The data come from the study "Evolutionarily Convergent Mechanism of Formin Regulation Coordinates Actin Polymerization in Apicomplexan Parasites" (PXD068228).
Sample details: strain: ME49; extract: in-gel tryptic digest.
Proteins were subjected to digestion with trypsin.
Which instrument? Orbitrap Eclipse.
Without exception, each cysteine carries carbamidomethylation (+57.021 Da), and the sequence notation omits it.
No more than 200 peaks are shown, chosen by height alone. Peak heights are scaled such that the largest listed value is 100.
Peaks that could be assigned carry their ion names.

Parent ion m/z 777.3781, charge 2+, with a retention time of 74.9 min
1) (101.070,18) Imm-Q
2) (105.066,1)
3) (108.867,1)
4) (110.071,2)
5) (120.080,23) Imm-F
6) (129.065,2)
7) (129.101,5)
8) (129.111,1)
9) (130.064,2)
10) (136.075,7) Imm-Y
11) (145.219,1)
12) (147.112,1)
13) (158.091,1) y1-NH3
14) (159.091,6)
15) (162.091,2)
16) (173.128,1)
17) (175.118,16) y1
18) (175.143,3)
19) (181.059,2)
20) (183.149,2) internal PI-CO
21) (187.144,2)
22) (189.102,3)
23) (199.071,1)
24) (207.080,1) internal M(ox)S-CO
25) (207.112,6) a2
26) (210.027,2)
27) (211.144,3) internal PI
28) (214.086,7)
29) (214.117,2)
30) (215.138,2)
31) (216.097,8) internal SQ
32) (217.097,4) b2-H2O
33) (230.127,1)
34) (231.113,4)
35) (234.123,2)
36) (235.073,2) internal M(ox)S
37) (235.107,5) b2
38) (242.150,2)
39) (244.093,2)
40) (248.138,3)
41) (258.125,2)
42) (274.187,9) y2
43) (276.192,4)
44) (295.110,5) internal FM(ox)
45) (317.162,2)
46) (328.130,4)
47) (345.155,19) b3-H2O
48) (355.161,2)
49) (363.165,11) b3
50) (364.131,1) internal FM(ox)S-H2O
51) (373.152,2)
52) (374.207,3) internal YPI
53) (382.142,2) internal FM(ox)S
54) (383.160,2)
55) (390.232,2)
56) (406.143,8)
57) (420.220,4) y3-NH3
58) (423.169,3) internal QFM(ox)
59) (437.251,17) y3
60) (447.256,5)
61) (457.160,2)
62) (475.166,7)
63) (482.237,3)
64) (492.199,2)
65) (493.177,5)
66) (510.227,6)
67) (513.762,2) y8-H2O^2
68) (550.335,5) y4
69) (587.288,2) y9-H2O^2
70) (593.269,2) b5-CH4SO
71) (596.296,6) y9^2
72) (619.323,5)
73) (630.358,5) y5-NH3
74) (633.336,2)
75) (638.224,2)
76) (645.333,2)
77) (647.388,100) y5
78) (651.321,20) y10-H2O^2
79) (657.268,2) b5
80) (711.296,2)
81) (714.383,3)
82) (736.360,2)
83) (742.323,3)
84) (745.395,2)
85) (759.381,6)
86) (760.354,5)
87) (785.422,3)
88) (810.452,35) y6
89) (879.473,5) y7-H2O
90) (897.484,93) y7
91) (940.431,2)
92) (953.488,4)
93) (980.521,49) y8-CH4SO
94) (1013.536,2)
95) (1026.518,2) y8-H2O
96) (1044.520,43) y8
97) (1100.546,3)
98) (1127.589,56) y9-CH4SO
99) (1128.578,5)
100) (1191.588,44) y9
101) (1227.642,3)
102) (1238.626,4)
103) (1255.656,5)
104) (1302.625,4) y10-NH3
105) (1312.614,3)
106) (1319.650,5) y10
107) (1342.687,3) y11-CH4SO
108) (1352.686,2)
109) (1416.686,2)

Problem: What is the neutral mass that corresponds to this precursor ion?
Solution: First m/z − 1.00728, then × 2: 1552.742 Da.

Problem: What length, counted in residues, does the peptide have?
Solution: Its length is 12 residues.

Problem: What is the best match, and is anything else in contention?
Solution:
#1 FSQFM(ox)SYPIYVR - almost certain